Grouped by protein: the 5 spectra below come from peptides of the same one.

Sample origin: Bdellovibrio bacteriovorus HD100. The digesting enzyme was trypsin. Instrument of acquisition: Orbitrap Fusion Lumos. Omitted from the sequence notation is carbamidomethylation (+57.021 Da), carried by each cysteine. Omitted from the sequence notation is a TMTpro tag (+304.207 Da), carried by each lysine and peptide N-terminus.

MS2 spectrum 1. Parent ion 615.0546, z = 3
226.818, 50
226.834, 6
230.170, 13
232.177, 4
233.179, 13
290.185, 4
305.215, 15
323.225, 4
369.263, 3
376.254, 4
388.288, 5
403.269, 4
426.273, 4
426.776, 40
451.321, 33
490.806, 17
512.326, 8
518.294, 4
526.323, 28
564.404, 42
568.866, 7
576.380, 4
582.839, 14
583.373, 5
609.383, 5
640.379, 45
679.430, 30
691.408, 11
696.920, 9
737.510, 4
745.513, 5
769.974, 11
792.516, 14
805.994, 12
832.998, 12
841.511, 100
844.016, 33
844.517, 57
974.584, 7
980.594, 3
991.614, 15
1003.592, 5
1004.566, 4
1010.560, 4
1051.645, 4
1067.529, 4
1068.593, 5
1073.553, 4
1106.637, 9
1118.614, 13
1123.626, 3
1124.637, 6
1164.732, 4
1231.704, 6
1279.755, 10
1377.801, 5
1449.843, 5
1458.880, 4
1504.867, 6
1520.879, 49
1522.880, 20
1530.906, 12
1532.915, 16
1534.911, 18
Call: KDQAIDLK (near certain)
Matched peaks: 451.321: y_1, 564.404: y_2, 679.430: y_3, 792.516: y_4, 991.614: y_6, 1106.637: y_7, 737.510: b_1, 369.263: b_1^2, 426.776: b_2^2, 980.594: b_3, 490.806: b_3^2, 1051.645: b_4, 526.323: b_4^2, 1164.732: b_5, 1279.755: b_6, 640.379: b_6^2, 696.920: b_7^2, 974.584: y_6-NH3, 609.383: precursor-NH3^3, 305.215: cleaved tag

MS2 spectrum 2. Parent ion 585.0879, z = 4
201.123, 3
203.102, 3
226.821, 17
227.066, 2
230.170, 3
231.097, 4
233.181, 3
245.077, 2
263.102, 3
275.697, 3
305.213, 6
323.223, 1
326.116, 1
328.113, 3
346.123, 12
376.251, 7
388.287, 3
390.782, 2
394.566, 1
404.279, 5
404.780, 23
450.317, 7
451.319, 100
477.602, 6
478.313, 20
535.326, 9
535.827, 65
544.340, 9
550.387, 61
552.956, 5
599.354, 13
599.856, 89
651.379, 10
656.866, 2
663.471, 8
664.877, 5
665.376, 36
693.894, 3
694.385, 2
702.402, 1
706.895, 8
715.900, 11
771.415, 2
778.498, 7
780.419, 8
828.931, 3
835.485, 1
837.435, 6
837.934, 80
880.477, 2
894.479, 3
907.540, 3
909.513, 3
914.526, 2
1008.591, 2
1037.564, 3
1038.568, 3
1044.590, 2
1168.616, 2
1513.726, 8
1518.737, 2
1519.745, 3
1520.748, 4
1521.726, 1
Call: AKFDQMTEDLVK (near certain)
Matched peaks: 451.319: y_1, 550.387: y_2, 275.697: y_2^2, 663.471: y_3, 778.498: y_4, 907.540: y_5, 1008.591: y_6, 376.251: b_1, 404.780: b_2^2, 478.313: b_3^2, 535.827: b_4^2, 599.856: b_5^2, 665.376: b_6^2, 715.900: b_7^2, 780.419: b_8^2, 837.934: b_9^2, 894.479: b_10^2, 656.866: b_6-NH3^2, 706.895: b_7-H2O^2, 771.415: b_8-H2O^2, 828.931: b_9-H2O^2, 203.102: int. TE-CO, 227.066: int. ED-H2O, 231.097: int. TE, 245.077: int. ED, 263.102: int. FD, 328.113: int. TED-H2O, 346.123: int. TED, 305.213: cleaved tag

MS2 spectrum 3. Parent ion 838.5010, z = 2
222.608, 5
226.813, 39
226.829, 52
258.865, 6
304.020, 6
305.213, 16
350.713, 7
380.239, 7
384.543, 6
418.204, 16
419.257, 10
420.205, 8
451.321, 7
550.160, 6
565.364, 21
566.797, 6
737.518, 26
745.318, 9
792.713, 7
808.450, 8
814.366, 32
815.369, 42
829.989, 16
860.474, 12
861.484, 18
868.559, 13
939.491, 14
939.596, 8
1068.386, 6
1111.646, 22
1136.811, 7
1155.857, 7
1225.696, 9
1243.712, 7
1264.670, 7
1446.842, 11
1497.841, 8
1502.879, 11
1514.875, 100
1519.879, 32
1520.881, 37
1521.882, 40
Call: KMAGDNK (near certain)
Matched peaks: 451.321: y_1, 565.364: y_2, 808.450: y_5, 939.491: y_6, 737.518: b_1, 868.559: b_2, 939.596: b_3, 1111.646: b_5, 1225.696: b_6, 829.989: precursor-NH3^2, 305.213: cleaved tag

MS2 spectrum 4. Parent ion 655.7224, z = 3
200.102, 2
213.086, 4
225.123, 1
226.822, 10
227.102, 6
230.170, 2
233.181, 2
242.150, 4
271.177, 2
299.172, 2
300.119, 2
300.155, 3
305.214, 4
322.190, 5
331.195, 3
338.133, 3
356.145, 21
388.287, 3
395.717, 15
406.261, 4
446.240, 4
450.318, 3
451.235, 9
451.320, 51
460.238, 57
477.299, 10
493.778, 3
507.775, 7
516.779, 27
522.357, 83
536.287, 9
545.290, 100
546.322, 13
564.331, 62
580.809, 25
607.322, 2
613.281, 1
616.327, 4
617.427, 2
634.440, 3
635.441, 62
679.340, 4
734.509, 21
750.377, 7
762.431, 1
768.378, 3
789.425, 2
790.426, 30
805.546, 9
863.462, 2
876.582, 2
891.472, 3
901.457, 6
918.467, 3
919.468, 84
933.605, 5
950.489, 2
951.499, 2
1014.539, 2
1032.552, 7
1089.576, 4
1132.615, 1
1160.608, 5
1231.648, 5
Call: TASPEEIGAAVLAK (near certain)
Matched peaks: 451.320: y_1, 522.357: y_2, 635.441: y_3, 734.509: y_4, 805.546: y_5, 876.582: y_6, 933.605: y_7, 406.261: b_1, 477.299: b_2, 564.331: b_3, 790.426: b_5, 919.468: b_6, 1032.552: b_7, 1089.576: b_8, 1160.608: b_9, 1231.648: b_10, 617.427: y_3-H2O, 546.322: b_3-H2O, 901.457: b_6-H2O, 1014.539: b_7-H2O, 762.431: a_5, 891.472: a_6, 1132.615: a_9, 200.102: int. GAA, 227.102: int. PE, 242.150: int. IGA, 299.172: int. GAAV, 300.155: int. EIG, 338.133: int. PEE-H2O, 356.145: int. PEE, 305.214: cleaved tag

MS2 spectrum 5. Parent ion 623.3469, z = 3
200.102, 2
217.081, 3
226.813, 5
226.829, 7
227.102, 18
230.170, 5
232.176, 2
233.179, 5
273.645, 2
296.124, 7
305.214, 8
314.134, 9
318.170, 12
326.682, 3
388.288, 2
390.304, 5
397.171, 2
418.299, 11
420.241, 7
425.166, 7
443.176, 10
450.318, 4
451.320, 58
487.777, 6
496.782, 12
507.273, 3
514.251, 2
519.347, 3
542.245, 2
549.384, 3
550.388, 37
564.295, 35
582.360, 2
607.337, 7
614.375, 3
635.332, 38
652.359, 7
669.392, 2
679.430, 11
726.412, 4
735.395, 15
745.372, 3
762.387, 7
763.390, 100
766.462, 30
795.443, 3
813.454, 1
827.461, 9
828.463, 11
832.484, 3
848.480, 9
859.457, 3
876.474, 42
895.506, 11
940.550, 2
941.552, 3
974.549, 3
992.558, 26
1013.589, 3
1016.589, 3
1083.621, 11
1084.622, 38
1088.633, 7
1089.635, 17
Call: DSGAQLPESEVK (near certain)
Matched peaks: 451.320: y_1, 550.388: y_2, 679.430: y_3, 766.462: y_4, 895.506: y_5, 992.558: y_6, 496.782: y_6^2, 420.241: b_1, 507.273: b_2, 564.295: b_3, 635.332: b_4, 763.390: b_5, 876.474: b_6, 974.549: y_6-H2O, 487.777: y_6-H2O^2, 607.337: a_4, 735.395: a_5, 848.480: a_6, 200.102: int. AQ, 217.081: int. ES, 227.102: int. PE, 296.124: int. PES-H2O, 314.134: int. PES, 443.176: int. PESE, 542.245: int. PESEV, 305.214: cleaved tag

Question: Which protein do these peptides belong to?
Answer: Chaperone protein DnaK (dnaK, Q6MNF8).

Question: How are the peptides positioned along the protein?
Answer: TASPEEIGAAVLAK (106-119), KDQAIDLK (238-245), AKFDQMTEDLVK (295-306), KMAGDNK (438-444), DSGAQLPESEVK (544-555).

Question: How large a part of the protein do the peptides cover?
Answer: They account for 53 of the protein's 637 residues (8%).